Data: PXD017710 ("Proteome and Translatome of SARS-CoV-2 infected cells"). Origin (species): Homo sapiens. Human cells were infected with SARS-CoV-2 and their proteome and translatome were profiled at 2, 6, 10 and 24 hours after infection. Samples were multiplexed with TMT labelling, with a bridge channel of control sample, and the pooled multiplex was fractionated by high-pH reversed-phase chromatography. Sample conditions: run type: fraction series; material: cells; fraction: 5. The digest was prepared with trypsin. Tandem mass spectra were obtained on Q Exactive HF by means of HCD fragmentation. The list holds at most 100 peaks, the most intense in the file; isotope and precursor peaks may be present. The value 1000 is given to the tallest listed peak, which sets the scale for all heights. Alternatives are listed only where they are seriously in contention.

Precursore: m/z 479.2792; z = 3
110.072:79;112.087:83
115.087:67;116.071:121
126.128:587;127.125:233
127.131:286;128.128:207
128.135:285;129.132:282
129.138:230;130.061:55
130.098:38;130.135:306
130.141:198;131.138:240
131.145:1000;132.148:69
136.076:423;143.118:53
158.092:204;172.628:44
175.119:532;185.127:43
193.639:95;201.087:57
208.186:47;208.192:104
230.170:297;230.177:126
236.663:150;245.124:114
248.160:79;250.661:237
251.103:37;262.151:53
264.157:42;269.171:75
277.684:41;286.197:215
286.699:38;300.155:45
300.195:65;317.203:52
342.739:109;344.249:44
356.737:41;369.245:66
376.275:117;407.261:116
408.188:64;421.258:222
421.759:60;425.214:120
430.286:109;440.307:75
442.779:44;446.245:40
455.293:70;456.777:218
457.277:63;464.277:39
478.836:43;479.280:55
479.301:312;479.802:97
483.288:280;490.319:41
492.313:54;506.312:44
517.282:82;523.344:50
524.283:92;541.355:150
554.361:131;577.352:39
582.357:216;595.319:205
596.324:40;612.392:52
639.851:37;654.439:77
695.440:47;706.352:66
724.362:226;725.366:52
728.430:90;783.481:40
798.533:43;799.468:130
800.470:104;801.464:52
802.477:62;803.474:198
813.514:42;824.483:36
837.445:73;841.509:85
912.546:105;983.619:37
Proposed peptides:
* [+229.1629]-RNVIEAVYSR (99%)
Calculated mass: 1434.8146 Da | Error: +0.8 ppm | Backbone bonds with an ion: 9 of 9 | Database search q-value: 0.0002 | Protein: Protein phosphatase 1B (PPM1B, O75688) | Taxon: Homo sapiens | Stretches of unproven order: none
Annotated peaks: 112.087 immonium R-17 | 126.128 tag reporter | 127.125 tag reporter | 127.131 tag reporter | 128.128 tag reporter | 128.135 tag reporter | 129.132 tag reporter | 129.138 tag reporter | 130.135 tag reporter | 130.141 tag reporter | 131.138 tag reporter | 131.145 tag reporter | 132.148 tag reporter isotope | 136.076 immonium Y | 158.092 y1-17 | 175.119 y1 | 193.639 b1^2 | 201.087 internal EA | 230.170 tag ion | 245.124 y2-17 | 250.661 b2^2 | 251.103 internal YS | 262.151 y2 | 300.155 internal EAV | 300.195 b3^2 | 356.737 b4^2 | 408.188 y3-17 | 421.258 b5^2 | 421.759 b5^2 isotope | 425.214 y3 | 456.777 b6^2 | 457.277 b6^2 isotope | 479.280 prec^3 | 483.288 b2-17 | 506.312 b7^2 | 524.283 y4 | 582.357 b3-17 | 595.319 y5 | 596.324 y5 isotope | 695.440 b4-17 | 706.352 y6-18 | 724.362 y6 | 725.366 y6 isotope | 813.514 a5 | 824.483 b5-17 | 837.445 y7 | 841.509 b5 | 912.546 b6